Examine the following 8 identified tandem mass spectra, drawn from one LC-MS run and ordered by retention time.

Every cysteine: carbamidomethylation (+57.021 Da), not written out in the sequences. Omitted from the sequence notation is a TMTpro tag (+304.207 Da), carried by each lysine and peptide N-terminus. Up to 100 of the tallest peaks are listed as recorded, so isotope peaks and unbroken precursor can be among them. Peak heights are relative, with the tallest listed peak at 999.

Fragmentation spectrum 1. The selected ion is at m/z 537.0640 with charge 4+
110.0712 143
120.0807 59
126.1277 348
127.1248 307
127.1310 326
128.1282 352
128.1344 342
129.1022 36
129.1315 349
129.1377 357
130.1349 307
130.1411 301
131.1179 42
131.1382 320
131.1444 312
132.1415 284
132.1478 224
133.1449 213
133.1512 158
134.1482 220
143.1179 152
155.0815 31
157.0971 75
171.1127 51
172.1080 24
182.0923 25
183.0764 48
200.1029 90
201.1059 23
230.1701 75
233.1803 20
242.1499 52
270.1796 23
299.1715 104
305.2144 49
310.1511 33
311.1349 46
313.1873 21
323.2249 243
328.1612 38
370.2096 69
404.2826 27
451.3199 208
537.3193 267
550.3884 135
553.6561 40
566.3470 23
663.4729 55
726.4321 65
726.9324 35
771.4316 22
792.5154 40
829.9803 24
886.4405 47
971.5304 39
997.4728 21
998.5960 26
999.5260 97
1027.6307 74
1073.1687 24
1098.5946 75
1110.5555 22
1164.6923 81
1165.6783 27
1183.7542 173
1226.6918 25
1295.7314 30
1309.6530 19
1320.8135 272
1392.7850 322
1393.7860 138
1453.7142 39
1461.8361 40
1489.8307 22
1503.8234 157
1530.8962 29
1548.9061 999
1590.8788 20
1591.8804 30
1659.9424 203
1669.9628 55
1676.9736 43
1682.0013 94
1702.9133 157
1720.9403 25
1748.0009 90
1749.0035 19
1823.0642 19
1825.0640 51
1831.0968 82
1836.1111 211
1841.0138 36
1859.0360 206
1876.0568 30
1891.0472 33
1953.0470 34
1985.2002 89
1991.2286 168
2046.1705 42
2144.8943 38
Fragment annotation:
451.3199 → y1
550.3884 → y2
663.4729 → y3
792.5154 → y4
404.2826 → b1
998.5960 → b7
1226.6918 → y8-H2O
110.0712 → imm(H)
305.2144 → cleaved tag
126.1277 → reporter
127.1248 → reporter
127.1310 → reporter
128.1282 → reporter
128.1344 → reporter
129.1315 → reporter
129.1377 → reporter
130.1349 → reporter
130.1411 → reporter
131.1382 → reporter
131.1444 → reporter
132.1415 → reporter
132.1478 → reporter
133.1449 → reporter
133.1512 → reporter
134.1482 → reporter
Assignment: VGLQAQPMHSELVK
Chance of being right: 90%
Modifications: only the fixed ones | Calculated mass: 2144.2273 Da | Mass error: -0.2 ppm

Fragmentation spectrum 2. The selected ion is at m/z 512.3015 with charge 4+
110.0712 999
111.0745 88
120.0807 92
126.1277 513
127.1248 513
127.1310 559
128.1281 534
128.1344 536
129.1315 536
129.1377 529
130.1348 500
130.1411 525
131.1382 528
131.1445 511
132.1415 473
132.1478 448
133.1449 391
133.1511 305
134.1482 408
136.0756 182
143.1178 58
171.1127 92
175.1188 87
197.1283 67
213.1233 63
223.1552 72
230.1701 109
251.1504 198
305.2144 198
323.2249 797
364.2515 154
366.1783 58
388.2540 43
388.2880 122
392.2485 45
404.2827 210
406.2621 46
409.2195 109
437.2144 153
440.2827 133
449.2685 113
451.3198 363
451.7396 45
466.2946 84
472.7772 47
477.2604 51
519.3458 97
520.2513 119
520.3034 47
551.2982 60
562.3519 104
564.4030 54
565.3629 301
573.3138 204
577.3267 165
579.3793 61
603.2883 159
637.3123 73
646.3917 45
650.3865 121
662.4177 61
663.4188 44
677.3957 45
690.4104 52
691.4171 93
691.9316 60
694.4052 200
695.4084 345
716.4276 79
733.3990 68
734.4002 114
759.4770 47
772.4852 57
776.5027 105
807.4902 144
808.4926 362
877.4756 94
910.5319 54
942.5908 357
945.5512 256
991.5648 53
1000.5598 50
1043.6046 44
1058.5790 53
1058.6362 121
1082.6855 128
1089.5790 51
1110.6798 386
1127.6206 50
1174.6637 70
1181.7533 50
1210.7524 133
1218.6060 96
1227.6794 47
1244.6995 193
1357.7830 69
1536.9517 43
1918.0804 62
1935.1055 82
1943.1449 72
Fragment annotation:
451.3198 → y1
565.3629 → y2
694.4052 → y3
807.4902 → y4
472.7772 → y5++
562.3519 → b3
690.4104 → b4
662.4177 → a4
366.1783 → internal-DLH
437.2144 → internal-ADLH
110.0712 → imm(H)
305.2144 → cleaved tag
126.1277 → reporter
127.1248 → reporter
127.1310 → reporter
128.1281 → reporter
128.1344 → reporter
129.1315 → reporter
129.1377 → reporter
130.1348 → reporter
130.1411 → reporter
131.1382 → reporter
131.1445 → reporter
132.1415 → reporter
132.1478 → reporter
133.1449 → reporter
133.1511 → reporter
134.1482 → reporter
111.0745 → imm(H) isotope
663.4188 → a4 isotope
Assignment: LGSQLADLHLENK
Chance of being right: 99%
Modifications: only the fixed ones | Calculated mass: 2045.1766 Da | Mass error: +0.1 ppm | Protein: protein-ribulosamine 3-kinase (Fn3krp, F7F739)

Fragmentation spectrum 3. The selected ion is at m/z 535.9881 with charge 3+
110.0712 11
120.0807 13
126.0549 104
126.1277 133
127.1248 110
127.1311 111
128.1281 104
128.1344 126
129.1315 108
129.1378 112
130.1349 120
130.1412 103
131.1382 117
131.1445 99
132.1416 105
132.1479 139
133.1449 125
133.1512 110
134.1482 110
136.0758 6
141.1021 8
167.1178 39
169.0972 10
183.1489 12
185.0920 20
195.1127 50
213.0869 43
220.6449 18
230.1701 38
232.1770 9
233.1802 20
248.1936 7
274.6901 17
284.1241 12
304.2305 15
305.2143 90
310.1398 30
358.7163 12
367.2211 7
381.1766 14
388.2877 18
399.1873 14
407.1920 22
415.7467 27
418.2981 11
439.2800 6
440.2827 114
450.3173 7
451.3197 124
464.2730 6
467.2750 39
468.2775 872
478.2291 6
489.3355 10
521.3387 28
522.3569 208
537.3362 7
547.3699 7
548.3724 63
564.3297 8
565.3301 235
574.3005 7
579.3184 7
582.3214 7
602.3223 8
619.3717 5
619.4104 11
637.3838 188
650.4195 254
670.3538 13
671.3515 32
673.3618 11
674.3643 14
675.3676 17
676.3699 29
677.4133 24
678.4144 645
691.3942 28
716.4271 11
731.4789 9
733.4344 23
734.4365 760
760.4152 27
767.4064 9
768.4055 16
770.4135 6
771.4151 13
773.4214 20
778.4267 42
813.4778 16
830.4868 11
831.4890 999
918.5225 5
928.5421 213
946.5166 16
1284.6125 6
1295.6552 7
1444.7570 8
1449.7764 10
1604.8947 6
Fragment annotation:
451.3197 → y1
522.3569 → y2
637.3838 → y3
734.4365 → y4
831.4890 → y5
928.5421 → y6
468.2775 → b1
565.3301 → b2
678.4144 → b3
619.3717 → y3-H2O
716.4271 → y4-H2O
358.7163 → y4-H2O++
813.4778 → y5-H2O
440.2827 → a1
650.4195 → a3
167.1178 → internal-PP-CO
185.0920 → internal-PD-CO
195.1127 → internal-PP
213.0869 → internal-PD
284.1241 → internal-PDA
310.1398 → internal-PPD
381.1766 → internal-PPDA
407.1920 → internal-PPPD
478.2291 → internal-PPPDA
136.0758 → imm(Y)
305.2143 → cleaved tag
126.1277 → reporter
127.1248 → reporter
127.1311 → reporter
128.1281 → reporter
128.1344 → reporter
129.1315 → reporter
129.1378 → reporter
130.1349 → reporter
130.1412 → reporter
131.1382 → reporter
131.1445 → reporter
132.1416 → reporter
132.1479 → reporter
133.1449 → reporter
133.1512 → reporter
134.1482 → reporter
Assignment: YPIPPPDAK
Chance of being right: 99%
Modifications: only the fixed ones | Calculated mass: 1604.9423 Da | Mass error: +0.1 ppm

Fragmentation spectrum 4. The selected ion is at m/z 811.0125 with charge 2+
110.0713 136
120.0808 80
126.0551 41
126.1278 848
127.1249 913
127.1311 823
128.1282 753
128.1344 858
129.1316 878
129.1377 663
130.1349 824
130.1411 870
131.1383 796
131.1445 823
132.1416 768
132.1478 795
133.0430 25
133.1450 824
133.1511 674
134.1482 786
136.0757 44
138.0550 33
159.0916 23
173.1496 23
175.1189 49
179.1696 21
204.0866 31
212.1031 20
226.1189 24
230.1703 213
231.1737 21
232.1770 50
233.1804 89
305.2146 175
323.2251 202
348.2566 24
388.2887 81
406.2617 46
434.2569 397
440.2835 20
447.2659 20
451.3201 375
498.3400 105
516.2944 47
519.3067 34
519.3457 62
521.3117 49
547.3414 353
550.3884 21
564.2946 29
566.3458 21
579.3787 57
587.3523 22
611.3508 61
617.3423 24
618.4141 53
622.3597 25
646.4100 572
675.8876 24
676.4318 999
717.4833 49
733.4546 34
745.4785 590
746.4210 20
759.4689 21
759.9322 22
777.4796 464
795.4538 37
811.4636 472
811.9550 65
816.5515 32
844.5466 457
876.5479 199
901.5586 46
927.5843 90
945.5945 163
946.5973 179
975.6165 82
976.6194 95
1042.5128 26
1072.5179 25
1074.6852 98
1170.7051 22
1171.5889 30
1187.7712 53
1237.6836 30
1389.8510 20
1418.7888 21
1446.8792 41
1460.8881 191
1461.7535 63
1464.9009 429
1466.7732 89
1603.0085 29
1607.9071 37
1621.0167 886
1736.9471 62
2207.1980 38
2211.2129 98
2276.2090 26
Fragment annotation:
451.3201 → y1
579.3787 → y2
676.4318 → y3
777.4796 → y4
876.5479 → y5
975.6165 → y6
1074.6852 → y7
1187.7712 → y8
434.2569 → b1
547.3414 → b2
646.4100 → b3
745.4785 → b4
844.5466 → b5
945.5945 → b6
1170.7051 → b8
759.4689 → y4-H2O
927.5843 → b6-H2O
406.2617 → a1
519.3457 → a2
618.4141 → a3
717.4833 → a4
816.5515 → a5
1621.0167 → prec
226.1189 → internal-PQ
305.2146 → cleaved tag
126.1278 → reporter
127.1249 → reporter
127.1311 → reporter
128.1282 → reporter
128.1344 → reporter
129.1316 → reporter
129.1377 → reporter
130.1349 → reporter
130.1411 → reporter
131.1383 → reporter
131.1445 → reporter
132.1416 → reporter
132.1478 → reporter
133.1450 → reporter
133.1511 → reporter
134.1482 → reporter
946.5973 → b6 isotope
976.6194 → y6 isotope
Assignment: EIVVVTPQK
Chance of being right: 99%
Modifications: only the fixed ones | Calculated mass: 1620.0107 Da | Mass error: -0.2 ppm | Protein: Nuclear pore membrane glycoprotein 210 (Nup210, P11654)

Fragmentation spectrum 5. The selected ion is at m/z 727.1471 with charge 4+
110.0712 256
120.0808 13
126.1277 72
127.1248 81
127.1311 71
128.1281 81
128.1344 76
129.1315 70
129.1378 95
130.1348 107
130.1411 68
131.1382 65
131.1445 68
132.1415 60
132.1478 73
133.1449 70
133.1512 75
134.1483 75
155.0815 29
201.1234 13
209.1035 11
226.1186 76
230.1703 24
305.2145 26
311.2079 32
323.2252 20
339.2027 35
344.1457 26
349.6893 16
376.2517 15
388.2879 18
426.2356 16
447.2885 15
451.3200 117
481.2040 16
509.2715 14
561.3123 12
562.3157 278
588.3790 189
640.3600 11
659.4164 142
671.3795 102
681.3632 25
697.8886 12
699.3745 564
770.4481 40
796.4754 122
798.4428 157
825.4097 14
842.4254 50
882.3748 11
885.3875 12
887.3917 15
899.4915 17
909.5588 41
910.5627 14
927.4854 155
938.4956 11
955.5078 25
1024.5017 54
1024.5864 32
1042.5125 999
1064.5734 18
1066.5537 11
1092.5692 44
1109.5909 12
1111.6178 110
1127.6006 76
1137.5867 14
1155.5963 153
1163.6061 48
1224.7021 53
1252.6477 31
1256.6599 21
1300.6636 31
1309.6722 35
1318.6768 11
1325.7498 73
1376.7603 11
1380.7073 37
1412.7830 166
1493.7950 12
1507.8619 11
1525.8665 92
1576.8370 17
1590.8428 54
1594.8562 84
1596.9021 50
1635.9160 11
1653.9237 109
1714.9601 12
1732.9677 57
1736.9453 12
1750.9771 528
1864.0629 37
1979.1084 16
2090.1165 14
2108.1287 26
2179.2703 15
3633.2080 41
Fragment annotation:
451.3200 → y1
588.3790 → y2
659.4164 → y3
796.4754 → y4
909.5588 → y5
1024.5864 → y6
1111.6178 → y7
1224.7021 → y8
1325.7498 → y9
1412.7830 → y10
1525.8665 → y11
1596.9021 → y12
1653.9237 → y13
1750.9771 → y14
1864.0629 → y15
2108.1287 → y17
376.2517 → b1
447.2885 → b2
562.3157 → b3
699.3745 → b4
798.4428 → b5
927.4854 → b6
1042.5125 → b7
1155.5963 → b8
1252.6477 → b9
1309.6722 → b10
1380.7073 → b11
1493.7950 → b12
697.8886 → y10-H2O++
1507.8619 → y11-H2O
1635.9160 → y13-H2O
1732.9677 → y14-H2O
2090.1165 → y17-H2O
1256.6599 → y21-H2O++
681.3632 → b4-H2O
1024.5017 → b7-H2O
1137.5867 → b8-H2O
671.3795 → a4
770.4481 → a5
899.4915 → a6
1127.6006 → a8
155.0815 → internal-PG
201.1234 → internal-LS
209.1035 → internal-HA
226.1186 → internal-PGA
339.2027 → internal-LPGA
344.1457 → internal-VED
426.2356 → internal-PGALS
481.2040 → internal-DHVE
110.0712 → imm(H)
305.2145 → cleaved tag
126.1277 → reporter
127.1248 → reporter
127.1311 → reporter
128.1281 → reporter
128.1344 → reporter
129.1315 → reporter
129.1378 → reporter
130.1348 → reporter
130.1411 → reporter
131.1382 → reporter
131.1445 → reporter
132.1415 → reporter
132.1478 → reporter
133.1449 → reporter
133.1512 → reporter
134.1483 → reporter
910.5627 → y5 isotope
Assignment: AADHVEDLPGALSTLSDLHAHK
Chance of being right: 99%
Modifications: only the fixed ones | Calculated mass: 2904.5591 Da | Mass error: +0.1 ppm

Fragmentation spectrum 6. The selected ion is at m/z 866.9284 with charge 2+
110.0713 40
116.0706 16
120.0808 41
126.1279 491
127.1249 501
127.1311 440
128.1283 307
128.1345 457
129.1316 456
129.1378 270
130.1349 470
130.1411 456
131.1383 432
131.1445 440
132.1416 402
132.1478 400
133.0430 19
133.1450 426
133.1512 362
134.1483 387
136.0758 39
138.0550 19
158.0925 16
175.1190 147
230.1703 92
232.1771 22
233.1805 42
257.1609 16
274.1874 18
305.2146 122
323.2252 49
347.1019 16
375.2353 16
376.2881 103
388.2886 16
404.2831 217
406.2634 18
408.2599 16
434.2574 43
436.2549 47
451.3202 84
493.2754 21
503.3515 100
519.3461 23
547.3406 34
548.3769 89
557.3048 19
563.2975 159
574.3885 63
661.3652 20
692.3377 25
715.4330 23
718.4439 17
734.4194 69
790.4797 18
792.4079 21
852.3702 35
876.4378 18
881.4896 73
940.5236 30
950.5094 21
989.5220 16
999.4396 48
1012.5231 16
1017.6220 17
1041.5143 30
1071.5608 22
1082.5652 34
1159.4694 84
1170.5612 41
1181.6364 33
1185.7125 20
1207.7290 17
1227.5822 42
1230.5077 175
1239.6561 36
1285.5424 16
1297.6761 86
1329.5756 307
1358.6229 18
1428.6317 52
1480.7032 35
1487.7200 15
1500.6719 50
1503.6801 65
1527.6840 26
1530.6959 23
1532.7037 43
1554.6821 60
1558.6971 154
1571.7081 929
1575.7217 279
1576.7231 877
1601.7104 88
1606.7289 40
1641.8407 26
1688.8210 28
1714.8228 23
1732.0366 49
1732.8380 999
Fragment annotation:
175.1190 → y1
274.1874 → y2
375.2353 → y3
563.2975 → y5
692.3377 → y6
852.3702 → y7
999.4396 → y8
1159.4694 → y9
1230.5077 → y10
1329.5756 → y11
404.2831 → b1
503.3515 → b2
574.3885 → b3
734.4194 → b4
881.4896 → b5
1041.5143 → b6
1170.5612 → b7
1227.5822 → b8
1358.6229 → b9
158.0925 → y1-NH3
257.1609 → y2-NH3
376.2881 → a1
347.1019 → internal-CEG
120.0808 → imm(F)
133.0430 → imm(C(cam))
305.2146 → cleaved tag
126.1279 → reporter
127.1249 → reporter
127.1311 → reporter
128.1283 → reporter
128.1345 → reporter
129.1316 → reporter
129.1378 → reporter
130.1349 → reporter
130.1411 → reporter
131.1383 → reporter
131.1445 → reporter
132.1416 → reporter
132.1478 → reporter
133.1450 → reporter
133.1512 → reporter
134.1483 → reporter
Assignment: VVACFCEGMTVR
Chance of being right: 99%
Modifications: only the fixed ones | Calculated mass: 1731.8431 Da | Mass error: -0.5 ppm | Protein: Metabotropic glutamate receptor 5 (Grm5, P31424)
Another precursor seems to contribute: MGPAMGPALGAGIER, 2+, precursor 866.46. Ions: b2 493.2754, b4 661.3652, b5 792.4079, y10 940.5236, y11 1071.5608, y13 1239.6561

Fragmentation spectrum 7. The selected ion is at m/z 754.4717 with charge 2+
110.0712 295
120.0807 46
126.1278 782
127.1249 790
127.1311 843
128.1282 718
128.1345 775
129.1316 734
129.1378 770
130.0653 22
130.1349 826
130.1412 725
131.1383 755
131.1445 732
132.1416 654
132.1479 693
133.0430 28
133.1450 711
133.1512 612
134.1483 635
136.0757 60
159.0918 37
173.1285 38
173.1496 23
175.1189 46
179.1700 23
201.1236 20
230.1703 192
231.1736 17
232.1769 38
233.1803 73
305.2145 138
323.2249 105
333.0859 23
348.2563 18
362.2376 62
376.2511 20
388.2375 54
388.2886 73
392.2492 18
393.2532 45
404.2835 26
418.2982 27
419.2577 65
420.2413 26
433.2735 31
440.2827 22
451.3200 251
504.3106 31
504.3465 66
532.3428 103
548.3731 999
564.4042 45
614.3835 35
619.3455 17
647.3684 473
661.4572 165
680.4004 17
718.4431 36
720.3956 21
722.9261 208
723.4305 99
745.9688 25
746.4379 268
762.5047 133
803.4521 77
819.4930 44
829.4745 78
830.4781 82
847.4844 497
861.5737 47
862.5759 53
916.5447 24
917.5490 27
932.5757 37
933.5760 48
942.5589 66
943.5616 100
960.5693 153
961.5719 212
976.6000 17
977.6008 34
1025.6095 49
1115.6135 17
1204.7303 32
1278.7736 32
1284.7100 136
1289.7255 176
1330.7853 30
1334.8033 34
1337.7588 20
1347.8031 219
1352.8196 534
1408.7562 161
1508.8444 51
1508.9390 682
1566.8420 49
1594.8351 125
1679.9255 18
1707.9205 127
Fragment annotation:
451.3200 → y1
548.3731 → y2
661.4572 → y3
762.5047 → y4
861.5737 → y5
976.6000 → y6
362.2376 → b1
419.2577 → b2
532.3428 → b3
647.3684 → b4
746.4379 → b5
847.4844 → b6
960.5693 → b7
829.4745 → b6-H2O
942.5589 → b7-H2O
504.3465 → a3
718.4431 → a5
819.4930 → a6
932.5757 → a7
305.2145 → cleaved tag
126.1278 → reporter
127.1249 → reporter
127.1311 → reporter
128.1282 → reporter
128.1345 → reporter
129.1316 → reporter
129.1378 → reporter
130.1349 → reporter
130.1412 → reporter
131.1383 → reporter
131.1445 → reporter
132.1416 → reporter
132.1479 → reporter
133.1450 → reporter
133.1512 → reporter
134.1483 → reporter
830.4781 → b6-H2O isotope
Assignment: GGIDVTLPK
Chance of being right: 99%
Modifications: only the fixed ones | Calculated mass: 1506.9267 Da | Mass error: +1.4 ppm | Protein: AHNAK nucleoprotein (Ahnak, A0ABK0LFP9)

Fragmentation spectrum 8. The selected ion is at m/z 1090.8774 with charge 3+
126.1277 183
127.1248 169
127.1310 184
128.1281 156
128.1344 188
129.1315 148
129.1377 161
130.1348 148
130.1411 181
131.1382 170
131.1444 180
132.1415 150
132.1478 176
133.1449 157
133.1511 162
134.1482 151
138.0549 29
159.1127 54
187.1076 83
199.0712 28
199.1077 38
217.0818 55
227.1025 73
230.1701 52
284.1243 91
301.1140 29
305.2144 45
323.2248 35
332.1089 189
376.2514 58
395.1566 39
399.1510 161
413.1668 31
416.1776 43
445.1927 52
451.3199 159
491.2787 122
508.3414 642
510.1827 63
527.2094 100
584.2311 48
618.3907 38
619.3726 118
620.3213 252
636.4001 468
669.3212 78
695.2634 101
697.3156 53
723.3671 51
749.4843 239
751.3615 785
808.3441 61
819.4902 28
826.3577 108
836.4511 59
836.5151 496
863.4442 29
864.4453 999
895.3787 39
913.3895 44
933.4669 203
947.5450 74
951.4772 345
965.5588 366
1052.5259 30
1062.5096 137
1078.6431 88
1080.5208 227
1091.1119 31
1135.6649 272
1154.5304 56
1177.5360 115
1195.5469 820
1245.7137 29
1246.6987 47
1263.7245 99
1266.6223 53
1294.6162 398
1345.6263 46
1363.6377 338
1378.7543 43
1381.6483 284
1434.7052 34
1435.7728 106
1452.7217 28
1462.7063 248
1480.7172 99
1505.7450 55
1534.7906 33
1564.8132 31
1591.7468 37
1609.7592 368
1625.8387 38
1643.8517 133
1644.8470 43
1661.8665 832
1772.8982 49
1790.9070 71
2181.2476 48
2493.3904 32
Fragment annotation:
451.3199 → y1
508.3414 → y2
636.4001 → y3
749.4843 → y4
836.5151 → y5
965.5588 → y6
1078.6431 → y7
1135.6649 → y8
1263.7245 → y9
1378.7543 → y10
1435.7728 → y11
1564.8132 → y12
1661.8665 → y13
1790.9070 → y14
376.2514 → b1
491.2787 → b2
620.3213 → b3
751.3615 → b4
864.4453 → b5
951.4772 → b6
1080.5208 → b7
1195.5469 → b8
1294.6162 → b9
1381.6483 → b10
1480.7172 → b11
1609.7592 → b12
618.3907 → y3-H2O
619.3726 → y3-NH3
819.4902 → y5-NH3
947.5450 → y6-H2O
1245.7137 → y9-H2O
1246.6987 → y9-NH3
1643.8517 → y13-H2O
1772.8982 → y14-H2O
933.4669 → b6-H2O
1062.5096 → b7-H2O
1177.5360 → b8-H2O
1363.6377 → b10-H2O
1462.7063 → b11-H2O
1591.7468 → b12-H2O
723.3671 → a4
836.4511 → a5
1052.5259 → a7
1266.6223 → a9
1452.7217 → a11
159.1127 → internal-VS-CO
187.1076 → internal-VS
199.0712 → internal-SE-H2O
199.1077 → internal-EP-CO
217.0818 → internal-SE
227.1025 → internal-EP
284.1243 → internal-PEG
301.1140 → internal-GDQ
332.1089 → internal-SED
399.1510 → internal-PEGD
413.1668 → internal-EPEG
445.1927 → internal-LSED
527.2094 → internal-PEGDQ
584.2311 → internal-PEGDQG
305.2144 → cleaved tag
126.1277 → reporter
127.1248 → reporter
127.1310 → reporter
128.1281 → reporter
128.1344 → reporter
129.1315 → reporter
129.1377 → reporter
130.1348 → reporter
130.1411 → reporter
131.1382 → reporter
131.1444 → reporter
132.1415 → reporter
132.1478 → reporter
133.1449 → reporter
133.1511 → reporter
134.1482 → reporter
1644.8470 → y13-H2O isotope
Assignment: ADEMLSEDVSVEPEGDQGLESLQGK
Chance of being right: 99%
Modifications: only the fixed ones | Calculated mass: 3269.6106 Da | Mass error: -0.1 ppm

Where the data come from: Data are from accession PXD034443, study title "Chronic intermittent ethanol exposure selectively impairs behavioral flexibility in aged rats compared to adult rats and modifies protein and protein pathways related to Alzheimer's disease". Organism of origin: Rattus norvegicus. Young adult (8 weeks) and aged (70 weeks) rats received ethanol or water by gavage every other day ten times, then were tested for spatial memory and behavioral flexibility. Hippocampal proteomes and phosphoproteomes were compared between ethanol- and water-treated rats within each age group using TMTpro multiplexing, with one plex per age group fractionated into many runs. Experimental condition: material: hippocampus; time: young adult (8 weeks old at start); tmt mix: ethanol gavage and water gavage rats; fraction: 7. Proteolysis was carried out with trypsin. The measurements were made on Q Exactive HF.